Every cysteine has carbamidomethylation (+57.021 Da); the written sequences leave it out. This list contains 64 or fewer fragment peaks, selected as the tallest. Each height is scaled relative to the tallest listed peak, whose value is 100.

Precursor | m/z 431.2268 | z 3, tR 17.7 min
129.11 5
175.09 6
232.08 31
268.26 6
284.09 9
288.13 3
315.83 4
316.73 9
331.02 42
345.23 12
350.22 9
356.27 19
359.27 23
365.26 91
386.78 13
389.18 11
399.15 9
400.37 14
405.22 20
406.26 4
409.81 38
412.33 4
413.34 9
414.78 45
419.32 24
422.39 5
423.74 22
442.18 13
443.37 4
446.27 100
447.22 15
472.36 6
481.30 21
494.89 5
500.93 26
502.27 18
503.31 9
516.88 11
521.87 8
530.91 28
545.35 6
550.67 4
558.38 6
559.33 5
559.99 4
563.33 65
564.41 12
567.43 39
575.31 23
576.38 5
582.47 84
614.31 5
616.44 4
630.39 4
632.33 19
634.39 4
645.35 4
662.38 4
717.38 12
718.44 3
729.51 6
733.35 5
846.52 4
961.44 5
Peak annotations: 175.09 = y1 +R, 232.08 = y2 +G, 446.27 = y4 +N(deam)V, 575.31 = y5 +E, 288.13 = y5²⁺, 632.33 = y6 +G, 316.73 = y6²⁺, 729.51 = y7 +P, 365.26 = y7²⁺, 567.43 = y10²⁺ +KIY, 400.37 = b4, 563.33 = b5 +Y, 331.02 = b6²⁺ +P, 717.38 = b7 +G, 359.27 = b7²⁺, 846.52 = b8 +E, 423.74 = b8²⁺, 961.44 = b9 +N(deam), 481.30 = b9²⁺, 530.91 = b10²⁺ +V, 614.31 = y6-H2O, 356.27 = y7-H2O²⁺, 545.35 = b5-H2O, 350.22 = b7-H2O²⁺, 414.78 = b8-H2O²⁺, 472.36 = b9-H2O²⁺, 521.87 = b10-H2O²⁺, 447.22 = y4 M+1, 564.41 = b5 M+1, 576.38 = y5 M+1, 718.44 = b7 M+1
Proposed sequence: GTKIYPGEN(deam)VGR
How sure: 99%
Other contenders: none in contention
Elemental formula: C56H90N16O19; Bonds covered: 9 of 11; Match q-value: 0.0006

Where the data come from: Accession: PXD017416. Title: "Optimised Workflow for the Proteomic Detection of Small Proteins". Sample species: Bacillus subtilis subsp. subtilis str. 168. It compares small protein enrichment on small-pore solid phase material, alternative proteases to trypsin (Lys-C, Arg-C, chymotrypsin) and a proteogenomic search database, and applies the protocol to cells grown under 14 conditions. Conditions of this sample: strain: 168 trp+; material: cells (intracellular proteins); extract: Arg-C digest; method: LTQ Orbitrap Elite, CID. enzyme=trypsin. The peptide ions were fragmented by CID. Fragments were measured at unit resolution, so match them within 0.5 m/z.